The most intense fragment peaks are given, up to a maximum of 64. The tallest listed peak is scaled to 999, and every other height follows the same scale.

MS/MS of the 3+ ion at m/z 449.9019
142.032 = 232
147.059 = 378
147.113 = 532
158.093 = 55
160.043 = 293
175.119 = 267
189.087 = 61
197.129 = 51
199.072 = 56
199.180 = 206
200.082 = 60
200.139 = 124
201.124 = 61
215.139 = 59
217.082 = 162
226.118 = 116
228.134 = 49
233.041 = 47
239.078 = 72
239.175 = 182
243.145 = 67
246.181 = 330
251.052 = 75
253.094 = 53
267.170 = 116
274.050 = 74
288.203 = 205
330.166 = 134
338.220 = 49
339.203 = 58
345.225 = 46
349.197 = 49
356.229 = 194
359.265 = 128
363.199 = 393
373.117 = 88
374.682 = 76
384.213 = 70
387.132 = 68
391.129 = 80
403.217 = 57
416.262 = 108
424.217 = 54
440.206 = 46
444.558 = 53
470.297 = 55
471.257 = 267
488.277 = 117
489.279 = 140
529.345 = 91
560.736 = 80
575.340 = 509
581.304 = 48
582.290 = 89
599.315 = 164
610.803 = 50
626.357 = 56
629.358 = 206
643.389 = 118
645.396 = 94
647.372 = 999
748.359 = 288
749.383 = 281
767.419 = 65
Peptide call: KNIDQC(+71.04)SEIVK - 90%
Formula: C56H98N16O20S; Calculated mass: 1346.6864 Da; Error: -1.9 ppm; Matched intensity: 34%; Backbone bonds with an ion: 8 of 10; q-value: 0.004; From protein: DNA repair protein RAD50 (RAD50, Q92878); Residues: 1291-1301; Protein's organism: Homo sapiens; Residues whose order the peaks leave open: K1-N2, S7-E8
Fragment annotation: y1 = 147.113; b2-NH3 = 226.118; b2 = 243.145; y2 = 246.181; internal-SEI = 330.166; b3-H2O = 338.220; b3-NH3 = 339.203; b3 = 356.229; y3 = 359.265; internal-C(+71.04)SE-H2O = 373.117; internal-C(+71.04)SE = 391.129; y4-H2O = 470.297; b4 = 471.257; y5 = 575.340; b5-H2O = 581.304; b5-NH3 = 582.290; b5 = 599.315; y6 = 749.383

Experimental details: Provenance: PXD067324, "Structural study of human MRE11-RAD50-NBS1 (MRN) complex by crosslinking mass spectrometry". Organism: Homo sapiens. Crosslinking mass spectrometry of purified recombinant human MRE11-RAD50-NBS1 (MRN) complex bound to DNA in the presence of ATM, to support cryo-EM structural models of DNA end sensing. One crosslinked gel sample was injected twice with two stepped collision energy settings. Recorded for this sample: material: purified recombinant MRN complex with ATM and DNA; strain: Expi293F (expression host); treatment: BS3 crosslinking with 80 bp dsDNA, ATP and ATM; extract: in-gel trypsin digest. The proteins underwent trypsin digestion. Acquisition was done on Orbitrap Exploris 480. Where isotope peaks gave a fragment's charge, it was converted to its singly charged m/z.